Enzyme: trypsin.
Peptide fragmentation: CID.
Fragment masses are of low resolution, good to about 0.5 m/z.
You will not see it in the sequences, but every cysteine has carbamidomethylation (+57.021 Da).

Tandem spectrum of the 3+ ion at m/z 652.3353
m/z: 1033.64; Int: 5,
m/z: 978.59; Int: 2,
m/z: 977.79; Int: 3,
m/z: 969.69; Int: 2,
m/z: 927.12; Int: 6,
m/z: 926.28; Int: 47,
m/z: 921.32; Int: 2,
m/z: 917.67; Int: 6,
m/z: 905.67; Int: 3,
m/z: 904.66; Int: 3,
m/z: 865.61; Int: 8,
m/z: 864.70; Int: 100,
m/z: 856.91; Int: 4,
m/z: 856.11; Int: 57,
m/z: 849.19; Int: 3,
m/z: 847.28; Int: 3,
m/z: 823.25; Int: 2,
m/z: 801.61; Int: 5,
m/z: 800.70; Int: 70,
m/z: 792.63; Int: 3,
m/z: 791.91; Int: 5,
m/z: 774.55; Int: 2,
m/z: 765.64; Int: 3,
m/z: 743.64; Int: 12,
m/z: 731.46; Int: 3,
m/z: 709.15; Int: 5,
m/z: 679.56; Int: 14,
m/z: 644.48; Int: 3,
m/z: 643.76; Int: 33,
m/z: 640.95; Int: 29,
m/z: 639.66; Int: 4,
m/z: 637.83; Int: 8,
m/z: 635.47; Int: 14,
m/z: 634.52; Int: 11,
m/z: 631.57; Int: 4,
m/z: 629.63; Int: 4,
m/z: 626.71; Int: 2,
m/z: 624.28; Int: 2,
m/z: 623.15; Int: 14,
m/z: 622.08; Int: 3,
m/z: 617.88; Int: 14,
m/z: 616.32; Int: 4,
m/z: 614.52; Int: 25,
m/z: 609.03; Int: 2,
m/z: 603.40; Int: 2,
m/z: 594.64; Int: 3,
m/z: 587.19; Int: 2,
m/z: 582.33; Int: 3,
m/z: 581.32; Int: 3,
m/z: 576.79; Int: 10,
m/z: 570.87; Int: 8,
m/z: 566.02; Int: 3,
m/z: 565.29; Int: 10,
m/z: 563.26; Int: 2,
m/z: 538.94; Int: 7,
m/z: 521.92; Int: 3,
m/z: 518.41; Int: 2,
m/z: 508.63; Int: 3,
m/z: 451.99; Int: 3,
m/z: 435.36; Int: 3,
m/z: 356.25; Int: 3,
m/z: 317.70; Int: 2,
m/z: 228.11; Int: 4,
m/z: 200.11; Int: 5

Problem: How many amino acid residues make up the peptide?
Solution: 16 residues long.

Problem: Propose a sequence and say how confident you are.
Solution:
  NLQNQIDNLKQQEQNK, 99%

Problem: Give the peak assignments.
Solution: y9^2 = 565.29, y10^2 = 623.15, y11^2 = 679.56, y12^2 = 743.64, y13^2 = 800.70, y14^2 = 864.70, y14^3 = 576.79, b2 = 228.11, b3 = 356.25, a2 = 200.11, y15^3 or y10-17^2 = 614.52

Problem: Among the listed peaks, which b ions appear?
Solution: b2 and b3.

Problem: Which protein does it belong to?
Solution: Uncharacterized protein (NWMN_2332, A0A0H3KAC7), residues 142 to 157.